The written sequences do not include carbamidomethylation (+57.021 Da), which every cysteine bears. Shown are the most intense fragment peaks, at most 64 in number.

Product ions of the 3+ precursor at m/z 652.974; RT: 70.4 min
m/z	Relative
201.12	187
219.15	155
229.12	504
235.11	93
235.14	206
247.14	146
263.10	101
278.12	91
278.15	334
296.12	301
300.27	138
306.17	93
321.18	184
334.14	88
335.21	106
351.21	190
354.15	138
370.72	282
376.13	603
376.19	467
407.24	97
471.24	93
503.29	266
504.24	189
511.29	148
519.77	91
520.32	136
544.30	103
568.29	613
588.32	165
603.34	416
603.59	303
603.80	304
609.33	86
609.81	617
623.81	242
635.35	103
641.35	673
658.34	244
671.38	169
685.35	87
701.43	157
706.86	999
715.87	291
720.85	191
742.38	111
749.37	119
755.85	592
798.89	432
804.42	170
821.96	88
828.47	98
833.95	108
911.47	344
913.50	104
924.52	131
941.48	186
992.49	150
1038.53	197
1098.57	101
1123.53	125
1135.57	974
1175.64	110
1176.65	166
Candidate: LDFAPPT(ph)PPHYPPHER(+6)
Certainty: 0.99
Molecular formula: C82[13C]6H124N23O26P | Theoretical neutral mass: 1955.9027 Da | Cleavages seen: 9 of 15 | Source protein: Dynein axonemal assembly factor 5 (DNAAF5, Q86Y56) | Location: 328-343 | Species: Homo sapiens | Neutral mass: 1955.900 Da
Peak labels: 201.12 (a2), 229.12 (b2), 235.11 (internal DF-CO), 263.10 (internal DF), 321.18 (y5++), 334.14 (internal DFA), 376.13 (internal PPT(ph)), 376.19 (b3), 471.24 (y7++), 519.77 (y8++), 544.30 (y4), 568.29 (y9++), 609.81 (b11-H3PO4++), 641.35 (y5), 658.34 (b12-H3PO4++), 706.86 (b13-H3PO4++), 742.38 (y13-H3PO4++), 755.85 (b13++), 804.42 (y6), 941.48 (y7), 1038.53 (y8), 1135.57 (y9)

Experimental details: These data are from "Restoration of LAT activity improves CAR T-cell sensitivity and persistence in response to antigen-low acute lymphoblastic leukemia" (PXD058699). This one is from Homo sapiens. Sample details: strain: Jurkat (CD22BBz CAR clone) co-incubated with NALM6; material: cells; time: 15 min co-incubation; extract: phosphopeptides (TiO2 and Fe-NTA enrichment); fraction: high pH fraction 5. Digestion was done with trypsin. Setup: Q Exactive HF-X, HCD.